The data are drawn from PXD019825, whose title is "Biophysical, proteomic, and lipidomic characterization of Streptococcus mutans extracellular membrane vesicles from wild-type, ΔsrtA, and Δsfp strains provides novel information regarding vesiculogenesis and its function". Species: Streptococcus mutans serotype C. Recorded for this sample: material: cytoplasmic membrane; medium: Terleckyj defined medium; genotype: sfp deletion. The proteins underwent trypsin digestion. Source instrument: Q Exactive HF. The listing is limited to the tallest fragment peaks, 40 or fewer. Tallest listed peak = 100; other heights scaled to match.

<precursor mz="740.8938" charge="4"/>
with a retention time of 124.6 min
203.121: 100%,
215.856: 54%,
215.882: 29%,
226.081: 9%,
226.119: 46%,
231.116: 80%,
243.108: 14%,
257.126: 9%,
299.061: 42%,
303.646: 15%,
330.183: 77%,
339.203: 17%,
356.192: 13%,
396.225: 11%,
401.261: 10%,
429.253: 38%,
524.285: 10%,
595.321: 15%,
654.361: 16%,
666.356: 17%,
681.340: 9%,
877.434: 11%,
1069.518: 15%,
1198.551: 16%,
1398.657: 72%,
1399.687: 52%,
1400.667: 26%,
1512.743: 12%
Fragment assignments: 203.121 -> a2 | 226.119 -> PQ internal | 231.116 -> b2 | 243.108 -> NQ internal | 257.126 -> GQA internal | 330.183 -> b3 | 339.203 -> PQL internal | 356.192 -> INQ internal | 396.225 -> PQLG internal | 429.253 -> b4 | 595.321 -> PQLGQA internal | 654.361 -> b6 | 681.340 -> y5 | 877.434 -> y14 2+ | 1069.518 -> y8 | 1198.551 -> y9 | 1398.657 -> y11
Possible sequences:
1) MVVVPQLGQAAINQISLEEMKEYLEK, probability 0.90
Monoisotopic mass: 2959.5399 Da; Precursor mass error: +2.1 ppm; Bond coverage: 9 of 25; Residues whose order the peaks leave open: M1-V2, P5-Q6, L7-I12, N13-I15, S16-L17, E19-K21, E22-K26